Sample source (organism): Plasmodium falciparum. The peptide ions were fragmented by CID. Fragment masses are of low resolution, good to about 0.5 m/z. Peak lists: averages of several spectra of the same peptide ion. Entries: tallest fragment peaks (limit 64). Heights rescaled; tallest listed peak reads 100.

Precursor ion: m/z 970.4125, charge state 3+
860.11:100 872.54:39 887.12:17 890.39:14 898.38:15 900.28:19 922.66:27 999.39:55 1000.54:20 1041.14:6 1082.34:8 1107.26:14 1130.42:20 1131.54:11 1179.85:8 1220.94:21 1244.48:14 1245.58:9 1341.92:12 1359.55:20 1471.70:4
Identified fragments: 999.39 [y8], 1130.42 [y9], 1244.48 [y10], 1471.70 [y12], 890.39 [b15 2+], 860.11 [y22-H3PO4 3+], 1107.26 [b20-H3PO4 2+], 1000.54 [y8 iso1], 1131.54 [y9 iso1], 1245.58 [y10 iso1]
Possible identities:
  FSHDIS(+79.97)NEKGENINNMSNSLC(+57.02)QYK 45%
  FS(+79.97)HDISNEKGENINNMSNSLC(+57.02)QYK 40%